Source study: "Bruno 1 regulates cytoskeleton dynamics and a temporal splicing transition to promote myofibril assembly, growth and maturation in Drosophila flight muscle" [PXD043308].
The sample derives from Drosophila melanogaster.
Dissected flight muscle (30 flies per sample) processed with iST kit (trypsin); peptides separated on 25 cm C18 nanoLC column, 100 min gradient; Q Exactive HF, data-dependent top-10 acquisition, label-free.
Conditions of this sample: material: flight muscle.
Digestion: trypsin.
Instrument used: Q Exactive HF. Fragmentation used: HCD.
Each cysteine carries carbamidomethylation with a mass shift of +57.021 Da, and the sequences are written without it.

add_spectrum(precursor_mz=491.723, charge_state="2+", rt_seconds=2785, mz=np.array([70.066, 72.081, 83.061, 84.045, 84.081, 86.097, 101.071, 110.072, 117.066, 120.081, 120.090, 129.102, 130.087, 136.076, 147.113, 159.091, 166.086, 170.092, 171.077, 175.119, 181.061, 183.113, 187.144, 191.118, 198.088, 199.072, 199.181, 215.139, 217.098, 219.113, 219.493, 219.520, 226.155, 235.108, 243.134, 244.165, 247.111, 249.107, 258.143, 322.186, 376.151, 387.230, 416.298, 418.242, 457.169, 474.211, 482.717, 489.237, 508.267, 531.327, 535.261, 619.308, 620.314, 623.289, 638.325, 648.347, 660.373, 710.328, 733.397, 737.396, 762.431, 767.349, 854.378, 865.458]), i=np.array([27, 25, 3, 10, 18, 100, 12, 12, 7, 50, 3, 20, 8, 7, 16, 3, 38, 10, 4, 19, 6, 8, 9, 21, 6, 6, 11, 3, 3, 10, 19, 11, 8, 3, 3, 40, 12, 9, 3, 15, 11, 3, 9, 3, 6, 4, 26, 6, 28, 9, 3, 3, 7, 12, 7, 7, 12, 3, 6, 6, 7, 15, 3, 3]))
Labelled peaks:
y1 +R: 175.12
y2 +F: 322.19
y3 +W: 508.27
y4 +D: 623.29
y5 +S: 710.33
y6 +G: 767.35
y7 +S: 854.38
b2-H2O: 198.09
b2-NH3: 199.07
b5-H2O: 457.17
a1: 101.07
precursor-H2O^2: 482.72
Imm-Q-NH3: 84.05
Imm-F: 120.08
Imm-W: 159.09
Top candidate: QSGSDWFR
ID confidence: near certain, 99%
Close rivals: -
Mods: none | Elemental formula: C43H59N13O14 | Monoisotopic mass: 981.4304 Da | Bond coverage: 7 of 7 | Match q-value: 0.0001 | From protein: Ubiquitin-fold modifier-conjugating enzyme 1 (Ufc1, Q7K1Z5) | Location: 48-55 | Neutral mass: 981.431 Da